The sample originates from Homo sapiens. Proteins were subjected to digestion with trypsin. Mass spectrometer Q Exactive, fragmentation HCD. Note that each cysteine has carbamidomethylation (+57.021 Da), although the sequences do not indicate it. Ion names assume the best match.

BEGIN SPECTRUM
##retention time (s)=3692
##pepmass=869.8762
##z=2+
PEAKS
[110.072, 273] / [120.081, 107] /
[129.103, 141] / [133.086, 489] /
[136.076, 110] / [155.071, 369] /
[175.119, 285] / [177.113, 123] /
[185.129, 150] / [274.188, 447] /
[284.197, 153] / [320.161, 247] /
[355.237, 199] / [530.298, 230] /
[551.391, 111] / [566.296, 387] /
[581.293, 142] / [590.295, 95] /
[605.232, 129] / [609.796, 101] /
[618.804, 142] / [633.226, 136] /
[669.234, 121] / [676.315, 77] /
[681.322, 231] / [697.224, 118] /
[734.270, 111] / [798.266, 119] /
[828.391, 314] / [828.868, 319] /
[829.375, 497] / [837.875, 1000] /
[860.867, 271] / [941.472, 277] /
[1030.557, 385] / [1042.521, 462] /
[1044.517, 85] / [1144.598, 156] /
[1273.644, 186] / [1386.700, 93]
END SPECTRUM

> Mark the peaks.
| m/z | ion |
|---|---|
| 837.875 | prec-CH4SO^2 |
| 1042.521 | y8 |
| 274.188 | y2 |
| 566.296 | y4 |
| 828.391 | y6 |
| 175.119 | y1 |
| 941.472 | y7 |
| 110.072 | imm(H) |
| 860.867 | prec-H2O^2 |
| 681.322 | y5 |
| 581.293 | y9-H2O^2 |
| 618.804 | y10^2 |
| 633.226 | b6-CH4SO |
| 669.234 | a6 |
| 798.266 | b7 |
| 697.224 | b6 |
| 734.270 | b7-CH4SO |
| 136.076 | imm(Y) |
| 120.081 | imm(F) |
| 609.796 | y10-H2O^2 |
| 590.295 | y9^2 |
| 676.315 | y11^2 |

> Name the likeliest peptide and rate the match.
[-17.0265]-QM[+15.9949]EDGHTLFDYEVR (prob. 99%)

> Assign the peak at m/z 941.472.
At m/z 941.472: y7, corresponding to the last 7 residues (LFDYEVR), charge 1+.

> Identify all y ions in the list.
y1, y2, y4, y5, y6, y7, y8, y9, y10 and y11.